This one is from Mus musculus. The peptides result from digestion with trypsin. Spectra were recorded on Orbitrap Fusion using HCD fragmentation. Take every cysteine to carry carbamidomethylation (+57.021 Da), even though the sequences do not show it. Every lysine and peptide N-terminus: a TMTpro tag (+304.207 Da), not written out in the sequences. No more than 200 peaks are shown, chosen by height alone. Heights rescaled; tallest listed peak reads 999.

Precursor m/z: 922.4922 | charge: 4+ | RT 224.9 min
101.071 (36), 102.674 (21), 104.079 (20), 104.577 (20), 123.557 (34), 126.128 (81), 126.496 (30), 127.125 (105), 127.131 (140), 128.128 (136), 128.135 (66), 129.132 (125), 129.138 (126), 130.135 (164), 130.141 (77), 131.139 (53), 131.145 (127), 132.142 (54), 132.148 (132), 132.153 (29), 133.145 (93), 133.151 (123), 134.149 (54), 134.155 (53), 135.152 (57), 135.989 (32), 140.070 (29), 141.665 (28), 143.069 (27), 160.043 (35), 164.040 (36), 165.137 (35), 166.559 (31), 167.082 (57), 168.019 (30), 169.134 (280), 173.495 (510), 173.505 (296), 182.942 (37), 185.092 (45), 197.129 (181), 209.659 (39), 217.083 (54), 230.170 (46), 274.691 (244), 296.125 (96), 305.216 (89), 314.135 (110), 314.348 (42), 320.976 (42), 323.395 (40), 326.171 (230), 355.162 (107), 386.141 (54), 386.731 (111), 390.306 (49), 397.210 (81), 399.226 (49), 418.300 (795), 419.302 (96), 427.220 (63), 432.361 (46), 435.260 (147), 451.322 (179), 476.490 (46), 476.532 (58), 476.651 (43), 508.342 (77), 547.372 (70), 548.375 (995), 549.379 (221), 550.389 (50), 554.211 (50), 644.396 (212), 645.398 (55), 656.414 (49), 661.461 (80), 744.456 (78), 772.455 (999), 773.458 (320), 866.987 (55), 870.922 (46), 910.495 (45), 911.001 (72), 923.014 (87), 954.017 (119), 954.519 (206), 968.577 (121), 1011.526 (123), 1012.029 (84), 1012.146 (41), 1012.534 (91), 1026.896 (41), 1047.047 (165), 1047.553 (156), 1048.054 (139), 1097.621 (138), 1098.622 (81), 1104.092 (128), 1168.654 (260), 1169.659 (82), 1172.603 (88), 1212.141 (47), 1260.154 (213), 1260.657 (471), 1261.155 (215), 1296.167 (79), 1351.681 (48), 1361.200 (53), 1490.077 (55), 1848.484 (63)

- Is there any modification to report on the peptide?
  None to report.

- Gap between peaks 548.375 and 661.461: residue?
  Gap of 113.086 observed, consistent with residue mass 113.084 for leucine or isoleucine (L/I).

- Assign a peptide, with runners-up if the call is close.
  LPEQPVEAPSEIADSSMTRPQESLELPK
Est. probability: 99%
Alternative assignments: none close

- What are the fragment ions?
  m/z 101.071: Imm-Q
m/z 126.128: reporter
m/z 127.125: reporter
m/z 127.131: reporter
m/z 128.128: reporter
m/z 128.135: reporter
m/z 129.132: reporter
m/z 129.138: reporter
m/z 130.135: reporter
m/z 130.141: reporter
m/z 131.139: reporter
m/z 131.145: reporter
m/z 132.142: reporter
m/z 132.148: reporter
m/z 132.153: reporter
m/z 133.145: reporter
m/z 133.151: reporter
m/z 134.149: reporter
m/z 134.155: reporter
m/z 135.152: reporter
m/z 167.082: internal PS-H2O
m/z 169.134: internal PV-CO
m/z 185.092: internal PS
m/z 197.129: internal PV
m/z 217.083: internal SE
m/z 274.691: y2^2
m/z 296.125: internal PSE-H2O
m/z 305.216: cleaved tag
m/z 314.135: internal PSE
m/z 326.171: internal PVE
m/z 355.162: internal PEQ
m/z 390.306: a1
m/z 397.210: internal PVEA
m/z 418.300: b1
m/z 419.302: b1 isotope
m/z 427.220: internal PSEI
m/z 451.322: y1
m/z 548.375: y2
m/z 549.379: y2 isotope
m/z 644.396: b3
m/z 645.398: b3 isotope
m/z 661.461: y3
m/z 744.456: a4
m/z 772.455: b4
m/z 773.458: b4 isotope
m/z 866.987: y12^2
m/z 910.495: y13^2
m/z 911.001: y13^2 isotope
m/z 954.017: y14^2
m/z 954.519: y14^2 isotope
m/z 968.577: b6
m/z 1011.526: y15^2
m/z 1012.029: y15^2 isotope
m/z 1012.534: y15^2 2nd isotope
m/z 1047.047: y16^2
m/z 1047.553: y16^2 isotope
m/z 1048.054: y16^2 2nd isotope
m/z 1097.621: b7
m/z 1098.622: b7 isotope
m/z 1168.654: b8
m/z 1169.659: b8 isotope
m/z 1260.154: y20^2
m/z 1260.657: y20^2 isotope
m/z 1261.155: y20^2 2nd isotope
m/z 1351.681: y22-NH3^2

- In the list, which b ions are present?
  b1, b3, b4, b6, b7 and b8.